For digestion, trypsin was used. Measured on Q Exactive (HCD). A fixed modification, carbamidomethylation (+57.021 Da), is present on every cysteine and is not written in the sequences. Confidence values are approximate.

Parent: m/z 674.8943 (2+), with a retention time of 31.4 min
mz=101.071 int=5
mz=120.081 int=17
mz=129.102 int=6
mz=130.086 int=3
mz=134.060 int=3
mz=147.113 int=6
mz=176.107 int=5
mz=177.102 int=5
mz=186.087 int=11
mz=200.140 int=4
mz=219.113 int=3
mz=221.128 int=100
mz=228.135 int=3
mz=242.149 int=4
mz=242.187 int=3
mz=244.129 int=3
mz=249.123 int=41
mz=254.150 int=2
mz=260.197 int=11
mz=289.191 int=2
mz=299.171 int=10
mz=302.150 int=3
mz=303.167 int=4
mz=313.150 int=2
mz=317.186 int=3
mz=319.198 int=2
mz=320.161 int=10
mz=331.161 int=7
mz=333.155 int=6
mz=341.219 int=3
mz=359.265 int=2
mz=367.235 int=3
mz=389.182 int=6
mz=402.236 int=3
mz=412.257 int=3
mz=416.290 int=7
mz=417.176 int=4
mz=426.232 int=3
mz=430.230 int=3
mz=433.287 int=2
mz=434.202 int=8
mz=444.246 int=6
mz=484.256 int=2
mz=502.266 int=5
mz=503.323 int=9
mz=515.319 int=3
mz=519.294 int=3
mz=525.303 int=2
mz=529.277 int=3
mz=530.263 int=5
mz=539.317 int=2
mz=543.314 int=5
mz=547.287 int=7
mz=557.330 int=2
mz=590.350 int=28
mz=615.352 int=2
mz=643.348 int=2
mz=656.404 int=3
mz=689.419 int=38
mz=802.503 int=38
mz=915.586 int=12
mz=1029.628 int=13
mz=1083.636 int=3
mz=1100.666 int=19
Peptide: TFANLLVSSGVLK
Reliability: 70%
Could also be: TFANLLVSSGVIK (confidence 25%)
Precursor neutral mass: 1347.774 Da
Ions assigned, taking the likeliest candidate: imm. F = 120.081; y1-H2O = 129.102; y1-NH3 = 130.086; y1 = 147.113; AN internal = 186.087; NL-CO internal = 200.140; FA internal = 219.113; a2 = 221.128; NL internal = 228.135; y2-H2O = 242.187; SGV internal = 244.129; b2 = 249.123; y2 = 260.197; ANL internal = 299.171; b3-H2O = 302.150; b3 = 320.161; VSSG internal = 331.161; FAN internal = 333.155; NLL internal = 341.219; y3 = 359.265; ANLL internal = 412.257; y4 = 416.290; b4-NH3 = 417.176; b4 = 434.202; y5 = 503.323; y10²⁺ = 515.319; a5 = 519.294; b5-H2O = 529.277; b5-NH3 = 530.263; b5 = 547.287; y6 = 590.350; b6-NH3 = 643.348; y7 = 689.419; y8 = 802.503; y9 = 915.586; y10 = 1029.628; y11-NH3 = 1083.636; y11 = 1100.666